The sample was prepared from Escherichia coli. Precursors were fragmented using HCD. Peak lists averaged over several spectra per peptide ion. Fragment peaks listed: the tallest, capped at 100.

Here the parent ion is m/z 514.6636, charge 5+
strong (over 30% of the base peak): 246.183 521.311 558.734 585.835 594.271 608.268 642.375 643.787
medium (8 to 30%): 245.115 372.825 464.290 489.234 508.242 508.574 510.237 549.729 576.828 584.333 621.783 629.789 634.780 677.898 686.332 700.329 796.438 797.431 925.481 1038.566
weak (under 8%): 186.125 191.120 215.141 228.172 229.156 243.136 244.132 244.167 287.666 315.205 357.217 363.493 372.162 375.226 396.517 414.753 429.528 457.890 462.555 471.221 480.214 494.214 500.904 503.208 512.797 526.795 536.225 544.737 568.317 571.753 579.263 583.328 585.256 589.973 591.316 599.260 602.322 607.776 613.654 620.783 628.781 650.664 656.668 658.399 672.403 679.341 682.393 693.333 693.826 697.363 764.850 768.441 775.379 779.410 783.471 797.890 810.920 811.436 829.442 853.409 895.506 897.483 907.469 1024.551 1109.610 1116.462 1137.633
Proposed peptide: VAFPDLNKALTALVSTESMMTSDK
ID confidence: possible, 60%
Other candidates: none of these, possible, 40%
What each peak is:
244.132 y2-H2O
245.115 y2-NH3
357.217 int ALTA
526.795 b10-NH3(2+)
549.729 y10-H2O(2+)
558.734 y10(2+)
568.317 int PDLNK
576.828 b11-H2O(2+)
585.835 b11(2+)
599.260 y11-H2O(2+)
608.268 y11(2+)
677.898 b13(2+)
700.329 y13(2+)
1116.462 y10